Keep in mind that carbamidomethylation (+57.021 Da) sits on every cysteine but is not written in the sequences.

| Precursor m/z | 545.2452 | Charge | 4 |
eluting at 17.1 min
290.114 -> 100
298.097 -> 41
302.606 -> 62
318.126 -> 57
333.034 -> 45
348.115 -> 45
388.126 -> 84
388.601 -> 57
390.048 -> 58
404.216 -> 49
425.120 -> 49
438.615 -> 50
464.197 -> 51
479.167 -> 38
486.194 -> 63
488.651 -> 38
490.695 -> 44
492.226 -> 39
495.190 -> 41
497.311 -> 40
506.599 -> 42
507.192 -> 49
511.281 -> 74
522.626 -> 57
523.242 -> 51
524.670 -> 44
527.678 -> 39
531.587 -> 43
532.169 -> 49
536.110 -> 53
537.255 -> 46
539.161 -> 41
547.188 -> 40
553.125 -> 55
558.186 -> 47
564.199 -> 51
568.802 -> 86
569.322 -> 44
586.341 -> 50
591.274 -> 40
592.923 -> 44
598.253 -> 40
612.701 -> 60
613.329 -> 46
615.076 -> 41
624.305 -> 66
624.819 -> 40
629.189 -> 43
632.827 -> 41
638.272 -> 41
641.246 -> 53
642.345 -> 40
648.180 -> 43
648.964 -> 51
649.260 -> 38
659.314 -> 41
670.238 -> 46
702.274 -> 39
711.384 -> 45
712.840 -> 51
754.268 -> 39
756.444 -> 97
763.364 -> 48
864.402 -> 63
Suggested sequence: MSTMTTTCQDAGHAVKPWR (confidence 90%)
Mods: only the fixed ones; Matched intensity: 19%; Order not fixed by the main ion series: M1-M4, A11-H13, A14-V15, K16-R19
Identified fragments: 586.34: y4, 756.44: y6 +AV, 511.28: y9++ +AGH, 568.80: y10++ +D, 632.83: y11++ +Q, 712.84: y12++ +C, 763.36: y13++ +T, 864.40: y15++ +TT, 569.32: y4-NH3, 624.31: y11-NH3++

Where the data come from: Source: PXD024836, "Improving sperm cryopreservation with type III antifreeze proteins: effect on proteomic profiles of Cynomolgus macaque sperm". Conditions of this sample: organism: Macaca fascicularis; material: sperm. Cleaved with trypsin. Acquisition instrument: timsTOF Pro.